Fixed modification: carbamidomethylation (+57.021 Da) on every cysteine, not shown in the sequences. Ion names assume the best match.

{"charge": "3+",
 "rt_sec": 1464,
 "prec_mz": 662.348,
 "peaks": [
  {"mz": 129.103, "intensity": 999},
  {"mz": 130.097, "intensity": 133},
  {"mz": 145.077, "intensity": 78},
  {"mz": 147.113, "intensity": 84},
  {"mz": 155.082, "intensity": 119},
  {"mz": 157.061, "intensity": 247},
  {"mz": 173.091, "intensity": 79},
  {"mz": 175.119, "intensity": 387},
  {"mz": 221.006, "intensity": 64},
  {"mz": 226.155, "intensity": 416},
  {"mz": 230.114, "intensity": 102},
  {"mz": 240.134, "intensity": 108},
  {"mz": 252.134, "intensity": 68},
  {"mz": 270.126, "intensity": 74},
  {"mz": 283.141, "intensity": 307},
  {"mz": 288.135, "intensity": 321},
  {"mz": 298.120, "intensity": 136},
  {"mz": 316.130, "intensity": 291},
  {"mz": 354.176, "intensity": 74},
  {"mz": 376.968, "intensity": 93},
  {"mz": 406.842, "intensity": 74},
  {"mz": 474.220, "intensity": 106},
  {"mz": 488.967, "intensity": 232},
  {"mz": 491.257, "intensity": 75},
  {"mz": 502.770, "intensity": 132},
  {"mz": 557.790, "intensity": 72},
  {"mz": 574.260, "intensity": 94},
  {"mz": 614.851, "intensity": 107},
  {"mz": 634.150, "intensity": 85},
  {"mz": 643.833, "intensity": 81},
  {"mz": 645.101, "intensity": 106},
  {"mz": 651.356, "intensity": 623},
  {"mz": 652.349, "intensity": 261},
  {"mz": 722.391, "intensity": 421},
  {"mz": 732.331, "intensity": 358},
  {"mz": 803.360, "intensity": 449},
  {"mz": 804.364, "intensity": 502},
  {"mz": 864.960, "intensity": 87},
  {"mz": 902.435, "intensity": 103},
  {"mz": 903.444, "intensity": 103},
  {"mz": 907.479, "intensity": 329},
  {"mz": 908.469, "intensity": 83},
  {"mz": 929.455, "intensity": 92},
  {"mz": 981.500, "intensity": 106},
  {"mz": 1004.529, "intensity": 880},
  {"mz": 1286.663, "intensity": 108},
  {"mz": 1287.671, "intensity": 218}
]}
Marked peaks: 173.091 = y2; 230.114 = y3; 651.356 = y7; 722.391 = y8; 907.479 = y10; 1004.529 = y11; 502.770 = y11²⁺; 1286.663 = y14; 643.833 = y14²⁺; 474.220 = b4; 981.500 = b9; 491.257 = b9²⁺; 155.082 = y2-H2O; 283.141 = y4-H2O; 240.134 = b2-H2O; 354.176 = PGQA internal
First choice: KEDTPKPGQPGQAPRPAGPG, good
Chemical formula: C85H137N27O28; Explained intensity: 36%; Bonds covered: 8 of 19; Neutral mass: 1984.022 Da; Order not shown by the fragments: K1-T4, P5-K6, P7-Q9, G11-Q12, P14-A17, P19-G20

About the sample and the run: Species: Arabidopsis thaliana. Conditions of this sample: material: seedlings; genotype: expressing LTi6b-GFP; treatment: control bait LTi6b-GFP; time: 10 days old; extract: GFP-Trap immunoprecipitation, on-bead trypsin digest. Digested with trypsin. The fragmentation method was HCD, and the measurements were made on Q Exactive.